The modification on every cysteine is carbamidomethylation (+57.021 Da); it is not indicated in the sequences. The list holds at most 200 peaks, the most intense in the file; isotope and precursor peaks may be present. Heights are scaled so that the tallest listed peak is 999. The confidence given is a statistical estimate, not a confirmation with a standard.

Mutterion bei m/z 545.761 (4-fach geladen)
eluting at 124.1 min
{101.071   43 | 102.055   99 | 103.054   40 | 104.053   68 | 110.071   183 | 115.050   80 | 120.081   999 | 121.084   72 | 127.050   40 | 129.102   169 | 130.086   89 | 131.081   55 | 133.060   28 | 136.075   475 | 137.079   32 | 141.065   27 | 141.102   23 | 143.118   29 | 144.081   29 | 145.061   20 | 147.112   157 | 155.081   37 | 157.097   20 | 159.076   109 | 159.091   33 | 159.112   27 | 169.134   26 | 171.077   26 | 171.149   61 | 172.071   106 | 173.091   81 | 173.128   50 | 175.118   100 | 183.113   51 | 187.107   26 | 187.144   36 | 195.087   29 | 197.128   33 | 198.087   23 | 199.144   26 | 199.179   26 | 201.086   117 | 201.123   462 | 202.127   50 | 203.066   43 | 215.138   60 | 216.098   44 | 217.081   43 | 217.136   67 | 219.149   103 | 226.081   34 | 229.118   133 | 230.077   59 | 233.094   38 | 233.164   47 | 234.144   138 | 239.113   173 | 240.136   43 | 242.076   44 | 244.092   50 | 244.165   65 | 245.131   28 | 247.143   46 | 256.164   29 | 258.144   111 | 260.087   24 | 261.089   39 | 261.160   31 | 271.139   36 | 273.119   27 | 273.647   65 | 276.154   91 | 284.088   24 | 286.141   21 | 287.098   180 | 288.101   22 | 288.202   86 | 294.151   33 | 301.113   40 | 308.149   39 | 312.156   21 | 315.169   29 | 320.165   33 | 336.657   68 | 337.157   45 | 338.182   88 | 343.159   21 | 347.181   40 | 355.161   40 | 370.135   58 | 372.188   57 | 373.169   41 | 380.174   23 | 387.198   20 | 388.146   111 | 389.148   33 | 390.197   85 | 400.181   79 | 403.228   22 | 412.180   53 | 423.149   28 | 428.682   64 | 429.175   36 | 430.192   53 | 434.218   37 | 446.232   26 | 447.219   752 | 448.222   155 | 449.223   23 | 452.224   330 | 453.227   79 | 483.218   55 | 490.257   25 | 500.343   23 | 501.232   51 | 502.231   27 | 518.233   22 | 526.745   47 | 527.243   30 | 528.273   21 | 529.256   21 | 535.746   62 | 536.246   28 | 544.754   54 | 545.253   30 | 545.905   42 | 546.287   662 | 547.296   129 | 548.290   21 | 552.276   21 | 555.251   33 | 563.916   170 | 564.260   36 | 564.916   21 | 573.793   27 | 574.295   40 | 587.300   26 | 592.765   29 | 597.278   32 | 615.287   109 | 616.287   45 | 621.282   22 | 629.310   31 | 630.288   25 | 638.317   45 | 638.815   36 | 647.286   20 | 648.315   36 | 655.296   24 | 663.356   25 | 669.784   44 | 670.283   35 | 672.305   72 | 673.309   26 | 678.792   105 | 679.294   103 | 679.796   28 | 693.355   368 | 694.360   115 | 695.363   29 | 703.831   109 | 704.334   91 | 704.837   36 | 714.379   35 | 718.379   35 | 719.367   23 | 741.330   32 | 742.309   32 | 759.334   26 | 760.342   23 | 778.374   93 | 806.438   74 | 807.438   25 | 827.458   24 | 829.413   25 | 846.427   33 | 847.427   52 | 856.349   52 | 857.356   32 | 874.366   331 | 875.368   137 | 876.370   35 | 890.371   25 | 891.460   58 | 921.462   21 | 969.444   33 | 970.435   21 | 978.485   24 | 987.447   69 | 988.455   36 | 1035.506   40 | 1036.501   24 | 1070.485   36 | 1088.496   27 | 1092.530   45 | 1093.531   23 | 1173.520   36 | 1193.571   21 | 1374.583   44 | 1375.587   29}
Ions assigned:
m/z 147.112: y1
m/z 276.154: y2
m/z 390.197: y3
m/z 447.219: y4
m/z 273.647: y5^2
m/z 693.355: y6
m/z 347.181: y6^2
m/z 806.438: y7
m/z 921.462: y8
m/z 978.485: y9
m/z 1035.506: y10
m/z 1092.530: y11
m/z 1193.571: y12
m/z 239.113: b2
m/z 338.182: b3
m/z 452.224: b4
m/z 615.287: b5
m/z 308.149: b5^2
m/z 672.305: b6
m/z 336.657: b6^2
m/z 759.334: b7
m/z 380.174: b7^2
m/z 874.366: b8
m/z 987.447: b9
m/z 1088.496: b10
m/z 630.288: b13^2
m/z 1374.583: b14
m/z 129.102: y1-H2O
m/z 130.086: y1-NH3
m/z 258.144: y2-H2O
m/z 372.188: y3-H2O
m/z 373.169: y3-NH3
m/z 430.192: y4-NH3
m/z 528.273: y5-H2O
m/z 529.256: y5-NH3
m/z 434.218: b4-H2O
m/z 597.278: b5-H2O
m/z 741.330: b7-H2O
m/z 742.309: b7-NH3
m/z 856.349: b8-H2O
m/z 428.682: b8-H2O^2
m/z 429.175: b8-NH3^2
m/z 969.444: b9-H2O
m/z 1070.485: b10-H2O
m/z 535.746: b10-H2O^2
m/z 564.260: b11-H2O^2
m/z 592.765: b12-H2O^2
m/z 621.282: b13-H2O^2
m/z 678.792: b14-H2O^2
m/z 115.050: int(GG)
m/z 127.050: int(GS-H2O)
m/z 131.081: int(TG-CO)
m/z 141.065: int(TG-H2O)
m/z 145.061: int(GS)
m/z 157.097: int(VG)
m/z 159.076: int(TG)
m/z 172.071: int(GN)
m/z 173.128: int(TV-CO)
m/z 183.113: int(TV-H2O)
m/z 187.144: int(LT-CO)
m/z 197.128: int(LT-H2O)
m/z 198.087: int(TGG-H2O)
m/z 201.123: int(TV)
m/z 203.066: int(SD)
m/z 215.138: int(LT)
m/z 216.098: int(TGG)
m/z 219.149: int(FV-CO)
m/z 226.081: int(NE-H2O)
m/z 229.118: int(DL)
m/z 230.077: int(GGD)
m/z 233.164: int(LF-CO)
m/z 242.076: int(GSD-H2O)
m/z 244.092: int(NE)
m/z 247.143: int(FV)
m/z 260.087: int(GSD)
m/z 261.160: int(LF)
m/z 271.139: int(VGN)
m/z 273.119: int(TGGG)
m/z 286.141: int(GDL)
m/z 287.098: int(GGGD)
m/z 301.113: int(GNE)
m/z 343.159: int(GGDL)
m/z 400.181: int(VGNE)
m/z 423.149: int(YGSD)
m/z 102.055: Imm-E
m/z 110.071: Imm-H
m/z 120.081: Imm-F
m/z 136.075: Imm-Y
m/z 121.084: Imm-F+i
m/z 137.079: Imm-Y+i
m/z 202.127: int(TV)+i
m/z 288.101: int(GGGD)+i
m/z 337.157: b6^2+i
m/z 448.222: y4+i
m/z 449.223: y4+2i
m/z 453.227: b4+i
m/z 536.246: b10-H2O^2+i
m/z 616.287: b5+i
m/z 673.309: b6+i
m/z 679.294: b14-H2O^2+i
m/z 679.796: b14-H2O^2+2i
m/z 694.360: y6+i
m/z 695.363: y6+2i
m/z 760.342: b7+i
m/z 807.438: y7+i
m/z 857.356: b8-H2O+i
m/z 875.368: b8+i
m/z 876.370: b8+2i
m/z 988.455: b9+i
m/z 1036.501: y10+i
m/z 1093.531: y11+i
m/z 1375.587: b14+i
Interpretation: HTVNYGSDLTGGGDLFVGNEK
Est. probability: 99%
Modifications: none | Bonds covered: 19 of 20 | Taxon: Homo sapiens | Neutral mass: 2179.015 Da

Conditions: Sample: Homo sapiens. Experimental condition: material: colorectal tissue, microdissected cells (FFPE); clinical group: adenoma. Proteolysis: trypsin. Fragmentation was done with HCD.